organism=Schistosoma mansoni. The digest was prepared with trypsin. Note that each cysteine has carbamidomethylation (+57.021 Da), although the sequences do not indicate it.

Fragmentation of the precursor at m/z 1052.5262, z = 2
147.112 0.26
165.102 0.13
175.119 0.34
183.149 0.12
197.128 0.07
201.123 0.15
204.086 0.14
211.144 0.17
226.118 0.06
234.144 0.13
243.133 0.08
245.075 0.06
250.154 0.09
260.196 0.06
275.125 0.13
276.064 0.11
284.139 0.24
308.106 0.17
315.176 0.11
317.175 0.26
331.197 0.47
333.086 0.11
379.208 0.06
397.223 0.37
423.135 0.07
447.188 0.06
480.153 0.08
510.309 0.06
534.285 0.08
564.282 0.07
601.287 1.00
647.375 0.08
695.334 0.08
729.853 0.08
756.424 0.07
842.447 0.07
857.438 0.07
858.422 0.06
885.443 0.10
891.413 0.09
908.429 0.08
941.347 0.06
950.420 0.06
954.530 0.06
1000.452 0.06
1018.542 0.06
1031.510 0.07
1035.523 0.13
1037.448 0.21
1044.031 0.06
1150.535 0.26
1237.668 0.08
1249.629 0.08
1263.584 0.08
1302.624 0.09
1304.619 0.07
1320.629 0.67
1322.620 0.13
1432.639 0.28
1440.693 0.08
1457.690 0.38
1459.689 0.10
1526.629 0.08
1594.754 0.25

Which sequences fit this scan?
1. LPWIHHGILSAYDHASMR	99%

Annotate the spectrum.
{"y5": 601.287, "y12": 1320.629, "y13": 1457.690, "b3": 397.223, "y1": 175.119, "y10": 1150.535, "y14": 1594.754, "int(PW)": 284.139, "y9": 1037.448, "b2": 211.144, "int(LS)": 201.123, "int(HH)": 275.125, "a2": 183.149, "y12-H2O": 1302.624, "int(PWIH)": 534.285, "b4": 510.309, "y8": 950.420, "b3-H2O": 379.208, "b8": 954.530}

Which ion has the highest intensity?
The peak at m/z 601.287 is y5: the last 5 residues (HASMR), charge 1+.

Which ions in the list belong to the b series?
b2, b3, b4 and b8.

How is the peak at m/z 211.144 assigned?
For m/z 211.144, the assignment is b2: the first 2 residues (LP), charge 1+.

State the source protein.
Cytochrome C1, putative (G4LZ24), residues 60 to 77.